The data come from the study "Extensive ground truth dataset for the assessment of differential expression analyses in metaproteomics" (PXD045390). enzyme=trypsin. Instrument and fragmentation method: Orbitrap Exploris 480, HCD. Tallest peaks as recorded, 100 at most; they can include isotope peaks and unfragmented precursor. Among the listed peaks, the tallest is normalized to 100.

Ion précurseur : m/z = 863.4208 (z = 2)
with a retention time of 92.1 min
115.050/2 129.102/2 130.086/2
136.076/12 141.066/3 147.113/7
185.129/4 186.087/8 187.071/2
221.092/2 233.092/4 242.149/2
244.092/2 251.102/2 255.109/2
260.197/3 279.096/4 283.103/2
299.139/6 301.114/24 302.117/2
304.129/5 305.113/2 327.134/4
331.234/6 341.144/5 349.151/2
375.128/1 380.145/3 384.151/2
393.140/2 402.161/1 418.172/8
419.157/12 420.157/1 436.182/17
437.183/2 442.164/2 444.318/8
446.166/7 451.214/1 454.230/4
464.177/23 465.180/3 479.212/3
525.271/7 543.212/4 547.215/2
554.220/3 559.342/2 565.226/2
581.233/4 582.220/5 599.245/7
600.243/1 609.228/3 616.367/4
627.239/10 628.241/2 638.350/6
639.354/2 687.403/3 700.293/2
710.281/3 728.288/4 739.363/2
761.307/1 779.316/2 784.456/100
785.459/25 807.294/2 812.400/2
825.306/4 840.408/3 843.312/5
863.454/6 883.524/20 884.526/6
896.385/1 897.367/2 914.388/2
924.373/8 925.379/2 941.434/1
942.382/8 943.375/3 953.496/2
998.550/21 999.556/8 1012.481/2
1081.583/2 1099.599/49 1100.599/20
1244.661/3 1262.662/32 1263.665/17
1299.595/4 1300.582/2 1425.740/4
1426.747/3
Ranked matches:
- GGADYYTDVPAGDIAIK	99%
Modifications: none
Elemental formula: C77H116N18O27
Calculated mass: 1724.8257 Da
Matched intensity: 82%
Order not fixed by the main ion series: none
Identified fragments: 115.050 -> b2; 129.102 -> y1-H2O; 130.086 -> y1-NH3; 136.076 -> immonium Y; 147.113 -> y1; 185.129 -> internal IA; 186.087 -> b3; 187.071 -> internal AD; 244.092 -> internal GAD; 251.102 -> internal DY-CO; 260.197 -> y2; 279.096 -> internal DY; 283.103 -> b4-H2O; 299.139 -> internal YY-CO; 301.114 -> b4; 302.117 -> b4 13C; 327.134 -> internal YY; 331.234 -> y3; 341.144 -> internal PAGD; 380.145 -> internal YTD; 436.182 -> a5; 437.183 -> a5 13C; 442.164 -> internal DYY; 444.318 -> y4; 446.166 -> b5-H2O; 454.230 -> internal PAGDI; 464.177 -> b5; 465.180 -> b5 13C; 479.212 -> internal YTDV; 543.212 -> internal DYYT; 559.342 -> y5; 599.245 -> a6; 600.243 -> a6 13C; 609.228 -> b6-H2O; 616.367 -> y6; 627.239 -> b6; 628.241 -> b6 13C; 687.403 -> y7; 700.293 -> a7; 710.281 -> b7-H2O; 728.288 -> b7; 784.456 -> y8; 785.459 -> y8 13C; 825.306 -> b8-H2O; 843.312 -> b8; 883.524 -> y9; 884.526 -> y9 13C; 914.388 -> a9; 924.373 -> b9-H2O; 925.379 -> b9-H2O 13C; 942.382 -> b9; 998.550 -> y10; 999.556 -> y10 13C; 1081.583 -> y11-H2O; 1099.599 -> y11; 1100.599 -> y11 13C; 1244.661 -> y12-H2O; 1262.662 -> y12; 1263.665 -> y12 13C